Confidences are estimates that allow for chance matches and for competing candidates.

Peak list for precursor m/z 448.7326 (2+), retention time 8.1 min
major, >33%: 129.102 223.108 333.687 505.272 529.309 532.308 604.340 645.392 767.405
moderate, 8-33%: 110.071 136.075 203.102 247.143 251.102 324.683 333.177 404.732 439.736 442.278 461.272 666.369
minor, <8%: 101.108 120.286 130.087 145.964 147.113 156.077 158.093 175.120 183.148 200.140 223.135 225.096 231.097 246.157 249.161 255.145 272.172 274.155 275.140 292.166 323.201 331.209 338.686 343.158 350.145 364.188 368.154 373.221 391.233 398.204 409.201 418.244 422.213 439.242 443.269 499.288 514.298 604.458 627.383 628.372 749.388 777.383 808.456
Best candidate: TEHSGIPR - 0.99
Formula: C37H61N13O13
Precursor error: -0.6 ppm
Intensity explained: 25%
Bond coverage: 6 of 7
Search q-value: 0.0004
From protein: Aspartate carbamoyltransferase catalytic subunit (pyrB, B2ULR3)
Protein positions: 197-204
Taxon: Akkermansia muciniphila
Observed mass: 895.451 Da
Fragment assignments: 175.120 = y1 +R | 272.172 = y2 +P | 442.278 = y4 +GI | 529.309 = y5 +S | 666.369 = y6 +H | 333.687 = y6++ | 398.204 = y7++ +E | 231.097 = b2 +TE | 368.154 = b3 +H | 158.093 = y1-NH3 | 255.145 = y2-NH3 | 324.683 = y6-H2O++ | 350.145 = b3-H2O | 203.102 = a2 | 110.071 = H immonium
Probable second peptide in the scan: SYLAKGEK/2 at m/z 448.25, with 147.113 = y1 | 251.102 = b2 | 333.177 = y3 | 364.188 = b3 | 461.272 = y4 | 532.308 = y5 | 645.392 = y6 | 749.388 = b7 | 808.456 = y7

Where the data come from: The sample derives from Akkermansia muciniphila ATCC BAA-835. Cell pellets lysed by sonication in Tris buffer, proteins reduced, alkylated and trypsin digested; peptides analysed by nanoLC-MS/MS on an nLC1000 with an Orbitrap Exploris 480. The sample: strain: MucT (ATCC BAA-835); material: cells; medium: basal medium; treatment: vehicle control; time: 21 h. Proteins were digested with trypsin. Acquisition: HCD on Orbitrap Exploris 480.